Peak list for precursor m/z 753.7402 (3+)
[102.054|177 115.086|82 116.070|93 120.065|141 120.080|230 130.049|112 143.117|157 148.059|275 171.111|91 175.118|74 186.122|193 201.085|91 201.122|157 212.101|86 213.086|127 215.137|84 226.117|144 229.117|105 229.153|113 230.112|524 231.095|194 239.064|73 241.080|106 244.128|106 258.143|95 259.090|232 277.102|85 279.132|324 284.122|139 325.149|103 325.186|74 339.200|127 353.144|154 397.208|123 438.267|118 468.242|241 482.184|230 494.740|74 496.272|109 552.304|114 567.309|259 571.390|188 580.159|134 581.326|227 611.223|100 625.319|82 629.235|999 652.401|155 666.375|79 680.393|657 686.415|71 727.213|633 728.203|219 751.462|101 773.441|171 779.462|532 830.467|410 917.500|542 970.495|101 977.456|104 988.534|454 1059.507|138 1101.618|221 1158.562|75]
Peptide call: GISMEVQTAAAVLASGSDAVILR
Confidence: firm
Competing matches: none
Formula: C96H167N27O33S; Calculated mass: 2258.1940 Da; Mass error: +2.1 ppm; Explained intensity: 24%; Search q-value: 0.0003; Species: Blautia producta; Observed mass: 2258.199 Da; Residues the ladder does not order: G1-I2, M4-A11, A19-L22
Marked peaks:
917.500 → y(9)
988.534 → y(10)
830.467 → y(8)
1101.618 → y(11)
571.390 → y(5)
102.054 → imm. E
773.441 → y(7)
143.117 → a(2)
226.117 → TAA-H2O internal
1059.507 → b(11)
244.128 → TAA internal
258.143 → b(3)
171.111 → b(2)
175.118 → y(1)
686.415 → y(6)

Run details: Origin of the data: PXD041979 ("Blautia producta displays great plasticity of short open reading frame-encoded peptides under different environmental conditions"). The sample was prepared from Blautia producta ATCC 27340 = DSM 2950. Sample conditions: strain: DSM 2950; genome: CP039126; material: cells; time: exponential phase; medium: YCFA; extract: low-molecular-weight fraction, basic depletion (ACN/TEAB). Enzyme used for proteolysis: trypsin. Method used for fragmentation: HCD.